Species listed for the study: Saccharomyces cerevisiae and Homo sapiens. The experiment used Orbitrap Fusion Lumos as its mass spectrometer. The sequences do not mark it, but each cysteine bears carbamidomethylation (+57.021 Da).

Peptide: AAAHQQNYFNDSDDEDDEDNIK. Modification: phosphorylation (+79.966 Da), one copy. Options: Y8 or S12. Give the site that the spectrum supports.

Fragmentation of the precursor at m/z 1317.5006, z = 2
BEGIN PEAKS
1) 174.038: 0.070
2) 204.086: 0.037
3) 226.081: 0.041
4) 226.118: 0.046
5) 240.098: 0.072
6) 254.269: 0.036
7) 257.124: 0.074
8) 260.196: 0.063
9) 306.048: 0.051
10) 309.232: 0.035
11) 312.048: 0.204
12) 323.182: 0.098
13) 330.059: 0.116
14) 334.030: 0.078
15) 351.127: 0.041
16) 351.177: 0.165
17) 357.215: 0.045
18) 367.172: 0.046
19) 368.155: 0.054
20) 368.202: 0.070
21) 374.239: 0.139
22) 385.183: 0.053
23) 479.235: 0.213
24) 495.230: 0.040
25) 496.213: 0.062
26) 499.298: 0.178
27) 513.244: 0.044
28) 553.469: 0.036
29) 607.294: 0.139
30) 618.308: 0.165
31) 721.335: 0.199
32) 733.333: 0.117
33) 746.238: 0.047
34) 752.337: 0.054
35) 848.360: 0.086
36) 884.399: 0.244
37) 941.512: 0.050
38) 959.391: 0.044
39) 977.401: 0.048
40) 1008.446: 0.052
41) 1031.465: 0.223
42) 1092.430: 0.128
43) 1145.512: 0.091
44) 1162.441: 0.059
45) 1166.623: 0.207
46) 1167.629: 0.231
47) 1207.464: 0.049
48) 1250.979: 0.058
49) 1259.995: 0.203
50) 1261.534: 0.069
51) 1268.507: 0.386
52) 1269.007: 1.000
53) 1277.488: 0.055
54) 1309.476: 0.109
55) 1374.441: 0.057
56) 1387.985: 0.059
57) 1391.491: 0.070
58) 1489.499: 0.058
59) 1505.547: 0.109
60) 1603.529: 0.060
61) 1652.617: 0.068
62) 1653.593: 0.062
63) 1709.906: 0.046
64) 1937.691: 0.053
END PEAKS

b8 at 884.399, b9 at 1031.465 and b10 at 1145.512 can be explained by S12 but not by Y8. S12 is the modified position, so the peptide reads AAAHQQNYFNDS[Phospho]DDEDDEDNIK.

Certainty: 0.99
Peak annotations:
prec-98(2+) M+1: 1269.007
prec-98(2+): 1268.507
b8: 884.399
b9: 1031.465
b5: 479.235
b7: 721.335
y5: 618.308
b4: 351.177
y3: 374.239
b6: 607.294
y9: 1092.430
y6: 733.333
y13-98: 1505.547
a4: 323.182
b10: 1145.512
y7: 848.360
internal QQ: 257.124
y14-98: 1652.617
y2: 260.196
y14-98 M+1: 1653.593
y13: 1603.529
y10: 1207.464
y8: 977.401
y3-17: 357.215
y8-18: 959.391